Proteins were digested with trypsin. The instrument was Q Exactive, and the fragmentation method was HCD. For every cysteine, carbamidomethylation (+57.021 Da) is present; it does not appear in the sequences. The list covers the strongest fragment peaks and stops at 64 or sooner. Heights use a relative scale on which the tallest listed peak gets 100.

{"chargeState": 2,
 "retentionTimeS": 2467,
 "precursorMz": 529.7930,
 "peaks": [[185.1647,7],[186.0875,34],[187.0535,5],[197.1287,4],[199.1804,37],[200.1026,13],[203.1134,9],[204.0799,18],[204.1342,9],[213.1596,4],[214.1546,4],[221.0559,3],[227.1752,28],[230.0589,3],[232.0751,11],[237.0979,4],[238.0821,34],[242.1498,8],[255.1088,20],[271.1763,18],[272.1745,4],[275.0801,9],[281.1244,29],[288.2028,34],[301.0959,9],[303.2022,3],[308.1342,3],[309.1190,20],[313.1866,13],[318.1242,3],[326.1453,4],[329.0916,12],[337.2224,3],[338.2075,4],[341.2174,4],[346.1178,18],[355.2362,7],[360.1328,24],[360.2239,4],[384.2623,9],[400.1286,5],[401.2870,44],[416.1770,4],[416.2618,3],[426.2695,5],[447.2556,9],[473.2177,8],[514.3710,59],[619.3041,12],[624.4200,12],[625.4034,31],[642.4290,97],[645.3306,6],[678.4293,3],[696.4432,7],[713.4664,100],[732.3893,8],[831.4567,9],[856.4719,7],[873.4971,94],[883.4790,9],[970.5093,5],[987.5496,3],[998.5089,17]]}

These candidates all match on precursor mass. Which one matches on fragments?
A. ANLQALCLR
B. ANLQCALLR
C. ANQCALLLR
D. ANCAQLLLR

Choice D, ANCAQLLLR.

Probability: 99%
Assignments: b2+ at 186.0875; internal-LL-CO at 199.1804; internal-AQ at 200.1026; internal-CA-CO at 204.0799; internal-QL-CO at 214.1546; internal-LL at 227.1752; internal-CA at 232.0751; internal-QL at 242.1498; y2-NH3+ at 271.1763; internal-NC at 275.0801; y2+ at 288.2028; internal-AQL at 313.1866; a3+ at 318.1242; b3-NH3+ at 329.0916; b3+ at 346.1178; internal-QLL at 355.2362; internal-CAQ at 360.1328; y3-NH3+ at 384.2623; b4-NH3+ at 400.1286; y3+ at 401.2870; internal-AQLL at 426.2695; internal-CAQL at 473.2177; y4+ at 514.3710; y5-NH3+ at 625.4034; y5+ at 642.4290; y6-NH3+ at 696.4432; y6+ at 713.4664; y7-NH3+ at 856.4719; y7+ at 873.4971; y8-NH3+ at 970.5093